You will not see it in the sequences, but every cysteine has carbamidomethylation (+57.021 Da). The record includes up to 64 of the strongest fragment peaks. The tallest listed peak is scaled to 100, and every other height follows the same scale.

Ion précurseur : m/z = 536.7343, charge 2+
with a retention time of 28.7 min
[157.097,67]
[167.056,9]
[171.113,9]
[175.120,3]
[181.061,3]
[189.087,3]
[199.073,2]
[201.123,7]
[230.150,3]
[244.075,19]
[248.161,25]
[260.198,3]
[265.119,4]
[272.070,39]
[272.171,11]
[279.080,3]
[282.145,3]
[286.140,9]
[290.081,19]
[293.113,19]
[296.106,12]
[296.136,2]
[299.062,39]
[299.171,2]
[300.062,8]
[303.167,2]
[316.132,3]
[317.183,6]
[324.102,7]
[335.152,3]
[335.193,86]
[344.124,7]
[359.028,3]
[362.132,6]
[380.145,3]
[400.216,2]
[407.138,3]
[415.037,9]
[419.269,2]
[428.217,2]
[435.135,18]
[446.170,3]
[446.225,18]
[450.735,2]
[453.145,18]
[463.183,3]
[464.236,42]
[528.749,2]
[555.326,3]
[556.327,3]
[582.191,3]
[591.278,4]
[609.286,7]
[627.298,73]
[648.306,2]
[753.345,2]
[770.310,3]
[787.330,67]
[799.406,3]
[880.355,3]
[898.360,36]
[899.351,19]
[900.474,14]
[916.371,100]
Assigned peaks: 248.161 (y2+ +TK), 335.193 (y3+ +S), 464.236 (y4+ +E), 627.298 (y5+ +Y), 787.330 (y6+ +C), 916.371 (y7+ +E), 157.097 (b2+ +GV), 286.140 (b3+ +E), 446.170 (b4+ +C), 230.150 (y2-H2O+), 317.183 (y3-H2O+), 446.225 (y4-H2O+), 609.286 (y5-H2O+), 770.310 (y6-NH3+), 898.360 (y7-H2O+), 899.351 (y7-NH3+), 189.087 (int. ST), 265.119 (int. YE-CO), 272.070 (int. EC-H2O), 290.081 (int. EC), 293.113 (int. YE), 296.106 (int. CY-CO), 324.102 (int. CY), 362.132 (int. YES-H2O), 380.145 (int. YES), 435.135 (int. ECY-H2O), 453.145 (int. ECY), 582.191 (int. ECYE)
Call: GVECYESTK (very strong, 99%)
Molecular formula: C44H69N11O18S
Mass error: -0.2 ppm
Matched intensity: 78%
Cleavages seen: 6 of 8
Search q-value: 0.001

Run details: Cleaved with trypsin. The peptides were measured on Q Exactive.